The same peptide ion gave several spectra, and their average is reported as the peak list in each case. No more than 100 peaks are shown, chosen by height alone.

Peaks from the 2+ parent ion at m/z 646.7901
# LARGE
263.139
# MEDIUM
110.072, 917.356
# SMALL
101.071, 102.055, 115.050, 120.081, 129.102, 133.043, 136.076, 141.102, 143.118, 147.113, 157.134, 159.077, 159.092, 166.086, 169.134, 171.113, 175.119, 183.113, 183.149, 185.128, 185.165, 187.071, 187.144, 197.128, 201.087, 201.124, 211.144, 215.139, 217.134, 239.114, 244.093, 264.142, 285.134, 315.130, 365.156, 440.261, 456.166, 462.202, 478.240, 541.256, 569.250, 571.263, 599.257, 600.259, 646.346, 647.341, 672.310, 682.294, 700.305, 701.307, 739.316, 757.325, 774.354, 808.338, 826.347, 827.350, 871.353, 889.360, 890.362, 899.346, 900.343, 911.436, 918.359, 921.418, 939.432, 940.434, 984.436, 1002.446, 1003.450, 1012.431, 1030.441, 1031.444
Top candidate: GGEAFHTGC(cam)IPF (99%)
Mods: carbamidomethylation on C9
Protein match: Ribonucleoside-diphosphate reductase 1 subunit alpha (nrdA, P00452)
Position in protein: 270-281
Taxon: Escherichia coli
Order not fixed by the main ion series: none
Fragment annotation: imm E 102.055 | imm H 110.072 | b2 115.050 | imm F 120.081 | imm C(cam) 133.043 | internal-TG 159.077 | y1 166.086 | internal-IP-CO 183.149 | internal-GE 187.071 | internal-EA 201.087 | internal-IP 211.144 | internal-HT 239.114 | b3 244.093 | y2 263.139 | y2 isotope 264.142 | internal-FH 285.134 | b4 315.130 | internal-HTGC(cam) 456.166 | b5 462.202 | a6 571.263 | b6 599.257 | b6 isotope 600.259 | a7 672.310 | b7-H2O 682.294 | b7 700.305 | b7 isotope 701.307 | b8-H2O 739.316 | b8 757.325 | a9 889.360 | a9 isotope 890.362 | b9-H2O 899.346 | b9-H2O isotope 900.343 | b9 917.356 | b9 isotope 918.359 | a10 1002.446 | a10 isotope 1003.450 | b10-H2O 1012.431 | b10 1030.441 | b10 isotope 1031.444

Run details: Sample: Escherichia coli. Fragmentation | HCD.